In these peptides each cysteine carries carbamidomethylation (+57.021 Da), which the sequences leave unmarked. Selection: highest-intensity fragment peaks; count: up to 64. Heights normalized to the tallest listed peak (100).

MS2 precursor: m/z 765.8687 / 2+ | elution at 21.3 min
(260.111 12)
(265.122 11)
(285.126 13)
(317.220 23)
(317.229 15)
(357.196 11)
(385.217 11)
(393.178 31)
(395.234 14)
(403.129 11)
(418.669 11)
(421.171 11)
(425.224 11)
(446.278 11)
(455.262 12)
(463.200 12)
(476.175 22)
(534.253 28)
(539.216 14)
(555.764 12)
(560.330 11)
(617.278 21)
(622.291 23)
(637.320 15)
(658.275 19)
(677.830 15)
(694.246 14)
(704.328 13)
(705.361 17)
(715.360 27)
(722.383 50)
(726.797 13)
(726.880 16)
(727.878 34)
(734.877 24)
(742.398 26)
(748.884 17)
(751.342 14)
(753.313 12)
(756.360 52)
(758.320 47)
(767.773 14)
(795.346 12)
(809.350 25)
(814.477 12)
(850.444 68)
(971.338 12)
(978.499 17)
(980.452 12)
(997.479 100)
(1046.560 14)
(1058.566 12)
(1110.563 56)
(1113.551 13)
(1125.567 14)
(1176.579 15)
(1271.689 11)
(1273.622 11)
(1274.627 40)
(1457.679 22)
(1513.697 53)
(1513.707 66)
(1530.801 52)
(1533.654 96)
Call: AADYLM[Oxidation]QYNQGIK (0.99)
Mods: oxidation on M6
Formula: C67H103N17O22S
Error: +2.9 ppm
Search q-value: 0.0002
Neutral mass: 1529.723 Da
Annotation: 317.220 y3 | 393.178 a4 | 421.171 b4 | 534.253 b5 | 539.216 internal DYLM[Oxidation] | 637.320 y10(2+) | 705.361 y6-17 | 722.383 y6 | 809.350 b7 | 850.444 y7 | 980.452 y8-17 | 997.479 y8 | 1046.560 y9-64 | 1110.563 y9 | 1273.622 y10

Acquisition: Proteins were digested with trypsin. Recorded on timsTOF Pro.